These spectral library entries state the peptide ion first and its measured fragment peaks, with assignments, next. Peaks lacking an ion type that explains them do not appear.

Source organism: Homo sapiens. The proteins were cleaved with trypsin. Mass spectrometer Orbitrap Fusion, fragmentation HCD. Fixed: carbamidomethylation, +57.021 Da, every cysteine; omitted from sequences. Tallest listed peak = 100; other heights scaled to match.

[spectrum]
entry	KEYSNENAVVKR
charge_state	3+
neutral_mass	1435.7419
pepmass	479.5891
mz	RelativeIntensity (%)	Ion
102.0558	34.64	E immonium
136.0764	20.51	Y immonium
175.1198	49.85	y1
240.1350	18.18	b2-H2O
251.1795	11.65	y4^2
286.6985	14.44	y5^2
303.2154	25.95	y2
343.7206	8.53	y6^2
385.2570	6.55	y3-NH3
402.2834	100.00	y3
421.2084	10.76	b3
473.9154	19.69	precursor-NH3^3
474.2499	20.03	precursor-NH3^3 M+1
490.2299	6.84	b4-H2O
500.2734	13.64	y9-NH3^2
501.3540	83.84	y4
508.2434	9.88	b4
508.7782	13.53	y9^2
572.3901	60.84	y5
581.7912	8.98	y10-NH3^2
590.3121	25.56	y10^2
605.2595	23.52	b5-NH3
622.2861	19.90	b5
645.8322	12.68	y11-H2O^2
646.3264	14.37	y11-NH3^2
654.8288	12.67	y11^2
669.4127	13.05	y6-NH3
686.4344	37.01	y6
734.2964	13.22	b6-NH3
751.3295	30.91	b6
815.4744	6.44	y7
848.3496	12.83	b7-NH3
865.3746	21.14	b7
919.3865	7.18	b8-NH3
929.5090	6.80	y8
936.4050	14.76	b8
1016.5436	13.21	y9
Probability: 0.99

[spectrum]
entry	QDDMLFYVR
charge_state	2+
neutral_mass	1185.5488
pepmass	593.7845
mz	RelativeIntensity (%)	Ion
84.0453	12.72	Q-NH3 immonium
86.0973	100.00	L/I immonium
101.0718	12.62	a1
104.0537	7.10	M immonium
120.0815	24.65	F immonium
136.0763	10.57	Y immonium
175.1198	27.00	y1
274.1883	6.65	y2
341.1106	8.17	b3-H2O
342.0946	13.06	b3-NH3
359.1216	6.43	b3
437.2537	21.34	y3
473.1373	8.37	b4-NH3
584.3218	46.80	y4
584.7788	30.27	precursor-H2O^2
697.4066	28.61	y5
828.4449	11.55	y6
943.4730	14.64	y7
1058.5084	7.07	y8
Probability: 0.99

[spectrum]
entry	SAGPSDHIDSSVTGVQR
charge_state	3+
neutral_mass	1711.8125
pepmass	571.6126
mz	RelativeIntensity (%)	Ion
131.0821	83.22	a2
155.0819	8.97	internal GP
159.0773	54.08	b2
175.1197	58.54	y1
216.0989	12.68	b3
280.6617	8.87	y5^2
303.1784	9.75	y2
402.2465	9.31	y3
459.2705	47.83	y4
560.3179	100.00	y5
599.8140	11.05	y11^2
659.3888	14.85	y6
746.4155	8.98	y7
749.3729	20.14	y14^2
768.8777	11.09	y15-H2O^2
777.8807	86.61	y15^2
833.4537	21.04	y8
930.4618	8.95	y9-H2O
948.4799	50.33	y9
1036.4368	14.53	b11-H2O
1054.4491	9.67	b11
1061.5637	27.59	y10
Probability: 0.99

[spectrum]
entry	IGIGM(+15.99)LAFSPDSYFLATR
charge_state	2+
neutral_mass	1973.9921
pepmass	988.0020
mz	RelativeIntensity (%)	Ion
136.0763	9.38	Y immonium
171.1127	5.16	b2
175.1198	20.86	y1
205.0647	11.27	internal GM(+15.99)
228.1359	6.97	internal GIG
276.1671	5.36	y2
318.1498	16.40	internal IGM(+15.99)
347.2084	8.82	y3
375.1700	11.33	internal GIGM(+15.99)
424.2577	16.89	b5-CH4SO
488.2558	11.74	b5
537.3428	11.01	b6-CH4SO
573.3477	9.72	a6
601.3458	6.80	b6
607.3597	7.50	y5
608.3801	11.45	b7-CH4SO
644.3848	5.74	a7
654.3651	4.99	b7-H2O
672.3852	6.61	b7
857.4551	36.56	y7
972.4861	7.39	y8
1069.5365	96.54	y9
1156.5696	89.20	y10
1303.6395	100.00	y11
1356.6689	5.04	y12-H2O
1374.6764	80.84	y12
1487.7640	31.62	y13
1570.7961	4.38	y14-CH4SO
1627.8252	6.93	y15-CH4SO
Probability: 0.90

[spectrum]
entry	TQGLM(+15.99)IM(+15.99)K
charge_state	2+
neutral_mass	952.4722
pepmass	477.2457
mz	RelativeIntensity (%)	Ion
74.0610	89.40	a1
84.0452	17.47	Q-NH3 immonium
84.0816	11.41	K-NH3 immonium
86.0973	20.40	L/I immonium
101.0718	7.70	Q immonium
129.1029	22.31	y1-H2O
130.0870	8.68	y1-NH3
147.1135	20.08	y1
202.1197	8.77	a2
212.1040	10.84	b2-H2O
213.0873	4.87	b2-NH3
230.1146	60.68	b2
230.1503	7.40	y2-CH4SO
276.1393	4.42	y2-H2O
287.1355	11.40	b3
294.1490	27.45	y2
318.1496	15.62	internal GLM(+15.99)
343.2347	5.44	y3-CH4SO
407.2338	15.50	y3
431.2338	5.87	internal GLM(+15.99)I
490.2713	12.14	y4-CH4SO
554.2686	14.30	y4
603.3530	7.02	y5-CH4SO
660.3771	100.00	y6-CH4SO
667.3531	6.34	y5
724.3752	70.96	y6
835.4145	7.30	y7-NH3
Probability: 0.99